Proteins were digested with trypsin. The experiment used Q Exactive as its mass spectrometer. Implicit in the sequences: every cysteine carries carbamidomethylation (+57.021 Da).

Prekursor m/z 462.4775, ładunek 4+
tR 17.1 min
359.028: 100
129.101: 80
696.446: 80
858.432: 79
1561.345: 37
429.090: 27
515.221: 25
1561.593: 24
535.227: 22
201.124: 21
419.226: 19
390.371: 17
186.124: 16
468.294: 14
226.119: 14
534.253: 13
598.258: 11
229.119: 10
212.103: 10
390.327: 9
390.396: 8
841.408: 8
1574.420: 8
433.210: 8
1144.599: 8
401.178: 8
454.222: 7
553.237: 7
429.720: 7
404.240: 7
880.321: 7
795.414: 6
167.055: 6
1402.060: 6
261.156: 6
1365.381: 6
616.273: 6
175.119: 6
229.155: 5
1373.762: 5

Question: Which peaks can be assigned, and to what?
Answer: 261.156 = y2 +NK, 419.226 = y4 +SA, 534.253 = y5 +D, 858.432 = y8 +PNL, 429.720 = y8^2+, 1144.599 = y11 +TGK, 401.178 = b3 +ERD, 515.221 = b4 +N, 616.273 = b5 +T, 129.101 = y1-18, 841.408 = y8-17, 598.258 = b5-18

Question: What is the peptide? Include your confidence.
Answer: ERDNTSTGKPNLDSANK
Confidence: 0.99
Could also be: none

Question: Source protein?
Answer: Lipopolysaccharide transporter LptA (FUT82_04310, A0A0B7GYH7, Treponema phagedenis), residues 234 to 250.

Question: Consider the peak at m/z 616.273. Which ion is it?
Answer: m/z 616.273 is identified as b5, representing the first 5 residues (ERDNT), charge 1+.

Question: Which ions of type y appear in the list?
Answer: y2, y4, y5, y8 and y11.